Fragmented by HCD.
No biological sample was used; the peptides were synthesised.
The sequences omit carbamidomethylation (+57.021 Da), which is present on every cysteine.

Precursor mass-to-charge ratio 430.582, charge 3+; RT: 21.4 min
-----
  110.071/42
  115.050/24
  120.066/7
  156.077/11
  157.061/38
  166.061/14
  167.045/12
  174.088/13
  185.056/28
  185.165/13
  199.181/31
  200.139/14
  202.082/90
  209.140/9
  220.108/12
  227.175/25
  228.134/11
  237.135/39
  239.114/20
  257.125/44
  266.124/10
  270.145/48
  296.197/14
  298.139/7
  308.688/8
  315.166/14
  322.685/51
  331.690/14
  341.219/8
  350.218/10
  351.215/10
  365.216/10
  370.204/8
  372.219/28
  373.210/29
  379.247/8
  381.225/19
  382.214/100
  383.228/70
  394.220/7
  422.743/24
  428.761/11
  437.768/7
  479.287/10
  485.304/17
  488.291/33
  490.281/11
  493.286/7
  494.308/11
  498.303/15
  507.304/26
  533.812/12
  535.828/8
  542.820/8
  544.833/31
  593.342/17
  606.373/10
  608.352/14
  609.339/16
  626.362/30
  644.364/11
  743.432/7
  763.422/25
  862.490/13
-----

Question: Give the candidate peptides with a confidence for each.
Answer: SNLIVHQKIHT (confidence 0.99)

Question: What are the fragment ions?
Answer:
m/z 110.071: H immonium
m/z 120.066: y1
m/z 174.088: a2
m/z 185.056: b2-NH3
m/z 199.181: int(LI-CO)
m/z 200.139: int(NL-CO)
m/z 202.082: b2
m/z 209.140: int(VH-CO)
m/z 227.175: int(LI)
m/z 228.134: int(NL)
m/z 237.135: int(VH)
m/z 239.114: y2-H2O
m/z 257.125: y2
m/z 266.124: int(HQ)
m/z 298.139: b3-NH3
m/z 315.166: b3
m/z 341.219: int(NLI)
m/z 350.218: int(IVH)
m/z 373.210: y6-H2O 2+
m/z 379.247: int(KIH)
m/z 382.214: y6 2+
m/z 394.220: int(HQK)
m/z 422.743: y7-H2O 2+
m/z 479.287: y8-H2O 2+
m/z 488.291: y8 2+
m/z 493.286: int(VHQK)
m/z 498.303: y4
m/z 507.304: int(HQKI)
m/z 535.828: y9-H2O 2+
m/z 544.833: y9 2+
m/z 593.342: y10-NH3 2+
m/z 608.352: y5-H2O
m/z 609.339: y5-NH3
m/z 626.362: y5
m/z 763.422: y6
m/z 862.490: y7

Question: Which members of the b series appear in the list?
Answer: b2 and b3.

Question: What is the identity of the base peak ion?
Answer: m/z 382.214: y6 2+, the last 6 residues (HQKIHT), charge 2+.